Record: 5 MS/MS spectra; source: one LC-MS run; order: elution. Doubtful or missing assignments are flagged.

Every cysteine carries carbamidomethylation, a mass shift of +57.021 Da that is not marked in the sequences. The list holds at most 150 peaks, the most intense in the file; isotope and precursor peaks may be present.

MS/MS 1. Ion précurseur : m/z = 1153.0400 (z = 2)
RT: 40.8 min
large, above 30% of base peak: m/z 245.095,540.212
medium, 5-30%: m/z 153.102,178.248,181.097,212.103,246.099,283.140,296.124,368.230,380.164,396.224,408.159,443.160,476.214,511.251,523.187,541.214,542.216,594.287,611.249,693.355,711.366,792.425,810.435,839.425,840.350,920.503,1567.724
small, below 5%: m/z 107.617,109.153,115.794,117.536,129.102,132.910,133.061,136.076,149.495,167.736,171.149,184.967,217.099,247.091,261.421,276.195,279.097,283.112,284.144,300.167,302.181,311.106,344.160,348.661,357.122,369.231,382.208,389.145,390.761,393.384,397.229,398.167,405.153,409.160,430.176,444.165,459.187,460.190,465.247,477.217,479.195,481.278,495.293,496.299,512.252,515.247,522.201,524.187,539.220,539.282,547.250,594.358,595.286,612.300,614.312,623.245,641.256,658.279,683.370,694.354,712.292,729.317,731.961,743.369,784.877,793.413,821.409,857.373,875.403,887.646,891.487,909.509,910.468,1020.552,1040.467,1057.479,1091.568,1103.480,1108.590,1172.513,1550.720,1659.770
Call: VVPNAIDTVQATQNENAPM(ox)YN (near certain, 98%)
Modified residues: oxidation on M19; Explained intensity: 52%; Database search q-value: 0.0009
Annotated peaks:
ion	m/z
y1	133.061
Y immonium	136.076
a2	171.149
y2-17	279.097
PNA internal	283.140
PNA internal iso1	284.144
y2	296.124
VPNA internal	382.208
PNAI internal	396.224
PNAI internal iso1	397.229
PM(ox)Y internal	408.159
PM(ox)Y internal iso1	409.160
NAPM(ox) internal	430.176
y3	443.160
y3 iso1	444.165
y4-64	476.214
y4-64 iso1	477.217
APM(ox)Y internal	479.195
b5	481.278
PNAID internal	511.251
PNAID internal iso1	512.252
y4-18	522.201
y4-17	523.187
y4-17 iso1	524.187
y4	540.212
y4 iso1	541.214
y4 iso2	542.216
y5-64	547.250
b6	594.358
y5	611.249
PNAIDT internal	612.300
b8-18	792.425
b8-17	793.413
b8	810.435
b9-18	891.487
b9	909.509
b11-17	1091.568
b11	1108.590

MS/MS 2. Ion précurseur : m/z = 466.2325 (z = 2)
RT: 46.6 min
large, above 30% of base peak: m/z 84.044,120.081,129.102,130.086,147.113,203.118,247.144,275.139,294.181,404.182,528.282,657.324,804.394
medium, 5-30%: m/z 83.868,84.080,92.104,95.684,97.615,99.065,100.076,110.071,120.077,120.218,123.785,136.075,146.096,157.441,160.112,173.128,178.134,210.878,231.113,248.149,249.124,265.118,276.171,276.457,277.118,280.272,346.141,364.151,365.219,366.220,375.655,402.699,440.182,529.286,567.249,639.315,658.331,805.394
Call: (+26)-TFEYAFK (very likely, 90%)
Modified residues: an acetaldehyde adduct on the N-terminus; Explained intensity: 79%; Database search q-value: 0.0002
Annotated peaks:
ion	m/z
E-18 immonium	84.044
K-17 immonium	84.080
a1	100.076
F immonium	120.081
y1-18	129.102
y1-17	130.086
Y immonium	136.075
y1	147.113
a2	247.144
a2 iso1	248.149
FE-28 internal	249.124
b2	275.139
y2-18	276.171
FE internal	277.118
y2	294.181
EYA-18 internal	346.141
EYA internal	364.151
y3	365.219
y3 iso1	366.220
y6(2+)	402.699
b3	404.182
FEY internal	440.182
y4	528.282
y4 iso1	529.286
b4	567.249
y5-18	639.315
y5	657.324
y5 iso1	658.331
y6	804.394
y6 iso1	805.394

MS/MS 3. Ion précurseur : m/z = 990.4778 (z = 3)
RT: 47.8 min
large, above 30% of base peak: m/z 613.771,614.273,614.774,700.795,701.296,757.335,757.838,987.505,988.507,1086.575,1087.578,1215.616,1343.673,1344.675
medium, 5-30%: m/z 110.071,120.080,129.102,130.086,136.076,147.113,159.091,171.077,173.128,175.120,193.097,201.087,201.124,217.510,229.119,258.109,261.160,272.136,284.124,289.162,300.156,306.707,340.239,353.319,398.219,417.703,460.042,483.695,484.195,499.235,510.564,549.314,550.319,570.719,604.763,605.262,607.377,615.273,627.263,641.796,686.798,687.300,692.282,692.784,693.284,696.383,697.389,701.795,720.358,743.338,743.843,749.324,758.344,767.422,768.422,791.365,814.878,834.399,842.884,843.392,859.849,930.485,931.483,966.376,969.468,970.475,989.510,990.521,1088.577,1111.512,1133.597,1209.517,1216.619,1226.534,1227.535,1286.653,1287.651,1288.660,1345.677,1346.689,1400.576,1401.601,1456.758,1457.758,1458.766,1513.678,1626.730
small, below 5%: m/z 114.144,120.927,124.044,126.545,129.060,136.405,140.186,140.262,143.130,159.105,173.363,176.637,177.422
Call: no peptide assigned

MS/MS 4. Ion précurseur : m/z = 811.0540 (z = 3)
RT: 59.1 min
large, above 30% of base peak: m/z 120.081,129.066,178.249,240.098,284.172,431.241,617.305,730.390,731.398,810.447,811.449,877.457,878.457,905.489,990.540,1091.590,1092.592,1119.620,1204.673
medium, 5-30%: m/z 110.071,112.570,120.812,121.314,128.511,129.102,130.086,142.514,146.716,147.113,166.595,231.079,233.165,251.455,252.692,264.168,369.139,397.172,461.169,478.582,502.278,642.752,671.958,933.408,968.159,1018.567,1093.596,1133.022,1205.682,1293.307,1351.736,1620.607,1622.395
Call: E(me)QE(me)M(ox)TSQSDFITLFIDAFHK (toss-up, 60%) / EQE(me)M(ox)TSQSD(me)FITLFIDAFHK (long shot, 20%)
Annotated peaks (best match):
ion	m/z
H immonium	110.071
F immonium	120.081
y1-18	129.102
y1-17	130.086
y1	147.113
y2	284.172
b3-18	397.172
y3	431.241
y4	502.278
y5	617.305
y6	730.390
y6 iso1	731.398
y7	877.457
y7 iso1	878.457
y8	990.540
y9	1091.590
y9 iso1	1092.592
y9 iso2	1093.596
y10	1204.673
y10 iso1	1205.682
y11	1351.736

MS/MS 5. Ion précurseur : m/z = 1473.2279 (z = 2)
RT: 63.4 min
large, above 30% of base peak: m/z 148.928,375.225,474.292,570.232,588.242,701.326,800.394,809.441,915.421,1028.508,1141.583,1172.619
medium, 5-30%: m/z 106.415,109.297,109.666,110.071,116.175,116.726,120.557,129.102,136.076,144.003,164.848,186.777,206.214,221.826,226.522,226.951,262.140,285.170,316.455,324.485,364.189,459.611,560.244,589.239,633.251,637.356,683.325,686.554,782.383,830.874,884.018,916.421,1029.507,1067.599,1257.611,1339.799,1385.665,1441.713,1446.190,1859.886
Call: (ac)-ASYSHLVDILDEM(ox)QISYIATYVIDK (very likely, 90%)
Modified residues: acetylation on the N-terminus and oxidation on M13; Explained intensity: 61%; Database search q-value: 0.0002
Annotated peaks:
ion	m/z
H immonium	110.071
y1-18	129.102
Y immonium	136.076
y2	262.140
ISY internal	364.189
y3	375.225
y4	474.292
a5	560.244
b5-18	570.232
b5	588.242
y5	637.356
b6	701.326
b7-18	782.383
b7	800.394
y7	809.441
b14(2+)	830.874
b8	915.421
b8 iso1	916.421
b9	1028.508
b9 iso1	1029.507
b10	1141.583
y10	1172.619
b12	1385.665

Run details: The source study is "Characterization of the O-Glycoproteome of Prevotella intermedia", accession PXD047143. In terms of species, the sample is from Prevotella intermedia ATCC 25611 = DSM 20706. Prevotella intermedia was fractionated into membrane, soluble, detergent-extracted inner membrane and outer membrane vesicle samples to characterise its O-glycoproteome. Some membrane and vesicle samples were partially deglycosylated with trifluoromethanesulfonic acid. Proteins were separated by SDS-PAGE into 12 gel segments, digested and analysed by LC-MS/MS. Conditions of this sample: strain: ATCC 25611. Enzyme: trypsin. Acquired on Orbitrap Fusion Lumos.